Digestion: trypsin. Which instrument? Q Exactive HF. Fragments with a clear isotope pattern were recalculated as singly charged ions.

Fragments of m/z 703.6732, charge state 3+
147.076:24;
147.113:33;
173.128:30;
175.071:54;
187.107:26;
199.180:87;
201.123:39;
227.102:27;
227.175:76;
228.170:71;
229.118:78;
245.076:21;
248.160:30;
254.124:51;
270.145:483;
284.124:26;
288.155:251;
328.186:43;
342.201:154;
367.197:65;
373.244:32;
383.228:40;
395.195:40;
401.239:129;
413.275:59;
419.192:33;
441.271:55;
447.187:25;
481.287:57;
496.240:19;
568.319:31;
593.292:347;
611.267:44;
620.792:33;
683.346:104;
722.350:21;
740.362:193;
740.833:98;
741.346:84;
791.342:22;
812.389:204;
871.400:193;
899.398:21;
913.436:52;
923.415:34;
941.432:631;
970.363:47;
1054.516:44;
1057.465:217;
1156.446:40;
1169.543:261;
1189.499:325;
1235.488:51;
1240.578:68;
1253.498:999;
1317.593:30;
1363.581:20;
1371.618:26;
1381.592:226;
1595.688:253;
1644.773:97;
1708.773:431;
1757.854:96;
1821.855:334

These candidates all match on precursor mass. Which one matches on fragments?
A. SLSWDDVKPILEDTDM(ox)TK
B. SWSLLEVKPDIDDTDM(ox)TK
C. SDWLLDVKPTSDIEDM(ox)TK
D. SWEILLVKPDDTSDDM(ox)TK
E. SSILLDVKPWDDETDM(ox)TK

Option E: SSILLDVKPWDDETDM(ox)TK.

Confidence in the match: very strong, 99%
Fragment ions: y1 (147.113), y2 (248.160), y3 (395.195), y5 (611.267), y8 (970.363), y9 (1156.446), y10 (1253.498), y11 (1381.592), y12(2+) (740.833), y13 (1595.688), y14 (1708.773), y15 (1821.855), b2 (175.071), b3 (288.155), b4 (401.239), y7-CH4SO (791.342), y10-CH4SO (1189.499), y10-H2O (1235.488), y11-CH4SO (1317.593), y11-H2O (1363.581), y14-CH4SO (1644.773), y15-CH4SO (1757.854), b3-H2O (270.145), b4-H2O (383.228), a2 (147.076), a4 (373.244), int SI-CO (173.128), int IL-CO (199.180), int SI (201.123), int IL (227.175), int VK (228.170), int LD (229.118), int DE (245.076), int LDV (328.186), int LLD (342.201), int LLDV (441.271)